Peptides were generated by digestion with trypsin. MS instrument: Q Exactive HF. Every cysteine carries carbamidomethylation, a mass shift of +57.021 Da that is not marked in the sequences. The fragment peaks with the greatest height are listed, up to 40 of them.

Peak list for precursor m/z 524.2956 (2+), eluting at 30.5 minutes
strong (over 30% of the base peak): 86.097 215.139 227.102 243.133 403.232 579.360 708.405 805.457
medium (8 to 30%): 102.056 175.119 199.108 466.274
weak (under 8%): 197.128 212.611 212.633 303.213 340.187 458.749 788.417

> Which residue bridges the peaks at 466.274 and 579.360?
The distance between the peaks is 113.086, which fits the residue mass of leucine or isoleucine (L/I), 113.084.

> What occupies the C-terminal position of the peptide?
Arginine (R)

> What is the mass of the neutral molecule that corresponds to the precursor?
Using (m/z − 1.00728) × 2, the mass is 1046.577 Da.

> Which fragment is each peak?
175.119,y1 +R
303.213,y2 +K
466.274,y3 +Y
579.360,y4 +I
708.405,y5 +E
805.457,y6 +P
403.232,y6++
243.133,b2 +LE
340.187,b3 +P
458.749,y7-H2O++
215.139,a2
199.108,EP-CO internal
227.102,EP internal
86.097,Imm-L/I
102.056,Imm-E

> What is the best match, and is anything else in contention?
1. LEPEIYKR, probability 0.99

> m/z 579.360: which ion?
The identity of the m/z 579.360 peak is y4: the last 4 residues (IYKR), charge 1+.